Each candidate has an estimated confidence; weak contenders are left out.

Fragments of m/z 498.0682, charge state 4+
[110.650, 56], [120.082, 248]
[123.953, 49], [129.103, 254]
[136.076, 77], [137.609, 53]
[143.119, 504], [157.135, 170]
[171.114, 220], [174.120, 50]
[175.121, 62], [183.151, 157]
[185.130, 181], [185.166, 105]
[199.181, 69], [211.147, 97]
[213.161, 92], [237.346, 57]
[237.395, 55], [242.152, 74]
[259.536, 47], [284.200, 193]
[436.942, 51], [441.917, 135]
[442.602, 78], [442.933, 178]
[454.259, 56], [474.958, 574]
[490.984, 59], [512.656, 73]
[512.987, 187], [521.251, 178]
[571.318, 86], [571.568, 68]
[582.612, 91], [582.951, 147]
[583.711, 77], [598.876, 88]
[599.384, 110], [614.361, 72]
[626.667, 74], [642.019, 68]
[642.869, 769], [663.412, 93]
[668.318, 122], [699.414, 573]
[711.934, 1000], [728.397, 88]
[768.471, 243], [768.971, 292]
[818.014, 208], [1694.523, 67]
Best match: AVALVLPELKGRLNGLAVR
Est. probability: 0.90
Could also be: nothing close
Modifications: none; Theoretical neutral mass: 1988.2259 Da; Share of listed intensity explained: 42%; Backbone bonds with an ion: 8 of 18; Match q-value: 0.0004; Source protein: Glyceraldehyde-3-phosphate dehydrogenase (DEACI_2591, A0A8S0X5T8)
Fragment ions: y1 +R at 175.12, y11 2+ at 598.88, y12 2+ +E at 663.41, y12 3+ at 442.60, y13 2+ +P at 711.93, y13 3+ at 474.96, y14 2+ +L at 768.47, y14 3+ at 512.66, y15 2+ +V at 818.01, b2 +AV at 171.11, b3 +A at 242.15, a2 at 143.12, int VAL at 284.20, y14 2+ isotope at 768.97

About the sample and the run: Sample origin: Acididesulfobacillus acetoxydans. Cleaved with trypsin. Instrument: Orbitrap Exploris 480; fragmentation: HCD.